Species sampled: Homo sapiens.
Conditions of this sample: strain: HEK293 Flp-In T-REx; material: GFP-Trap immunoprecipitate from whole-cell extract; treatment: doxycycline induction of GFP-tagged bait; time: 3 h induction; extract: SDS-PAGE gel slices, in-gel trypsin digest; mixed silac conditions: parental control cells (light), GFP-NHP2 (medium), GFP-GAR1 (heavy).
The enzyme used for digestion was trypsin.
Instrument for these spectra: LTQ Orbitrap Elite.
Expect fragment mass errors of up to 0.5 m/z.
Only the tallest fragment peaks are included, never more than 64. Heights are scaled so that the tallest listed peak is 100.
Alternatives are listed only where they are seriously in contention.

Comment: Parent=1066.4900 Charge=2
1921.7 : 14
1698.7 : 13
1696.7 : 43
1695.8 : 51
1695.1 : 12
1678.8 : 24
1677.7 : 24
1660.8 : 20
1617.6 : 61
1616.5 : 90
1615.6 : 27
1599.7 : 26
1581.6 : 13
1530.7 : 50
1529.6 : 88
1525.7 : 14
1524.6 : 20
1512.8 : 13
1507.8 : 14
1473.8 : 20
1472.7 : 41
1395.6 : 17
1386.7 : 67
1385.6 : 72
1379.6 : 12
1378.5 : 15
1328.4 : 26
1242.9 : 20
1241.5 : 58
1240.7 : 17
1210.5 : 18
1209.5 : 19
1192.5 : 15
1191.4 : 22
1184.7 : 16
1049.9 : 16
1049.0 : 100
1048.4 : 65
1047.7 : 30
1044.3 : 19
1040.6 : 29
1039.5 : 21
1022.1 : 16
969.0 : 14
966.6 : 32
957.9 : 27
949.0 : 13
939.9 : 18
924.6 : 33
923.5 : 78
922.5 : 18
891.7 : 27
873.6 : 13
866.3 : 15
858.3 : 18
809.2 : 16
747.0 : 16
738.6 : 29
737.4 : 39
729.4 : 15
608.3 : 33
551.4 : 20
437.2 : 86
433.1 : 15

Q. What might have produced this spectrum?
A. {"LSSEVSGSGSGNFGEEGNPQGK(+8)": "fairly confident, 90%"}

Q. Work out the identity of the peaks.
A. 437.2 y4; 551.4 y5; 608.3 y6; 737.4 y7; 866.3 y8; 923.5 y9; 1184.7 y11; 1241.5 y12; 1328.4 y13; 1385.6 y14; 1472.7 y15; 1529.6 y16; 1616.5 y17; 809.2 y17^2; 966.6 y20^2; 1209.5 b13; 1395.6 b15; 1524.6 b16; 1581.6 b17; 1695.8 b18; 1599.7 y17-NH3; 1698.7 y18-NH3; 729.4 b8-H2O; 873.6 b10-H2O; 1044.3 b12-H2O; 1191.4 b13-H2O; 1378.5 b15-NH3; 1507.8 b16-NH3; 1677.7 b18-H2O; 924.6 y9 iso1; 1210.5 b13 iso1; 1379.6 b15-NH3 iso1; 1386.7 y14 iso1; 1473.8 y15 iso1; 1525.7 b16 iso1; 1530.7 y16 iso1; 1617.6 y17 iso1; 1696.7 b18 iso1

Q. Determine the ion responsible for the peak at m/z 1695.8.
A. mz=1695.8; ion=b18; description=the first 18 residues (LSSEVSGSGSGNFGEEGN), charge 1+

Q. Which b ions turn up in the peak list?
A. b13, b15, b16, b17 and b18.

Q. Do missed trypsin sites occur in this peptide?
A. The peptide contains none.

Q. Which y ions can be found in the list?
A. y4, y5, y6, y7, y8, y9, y11, y12, y13, y14, y15, y16, y17 and y20.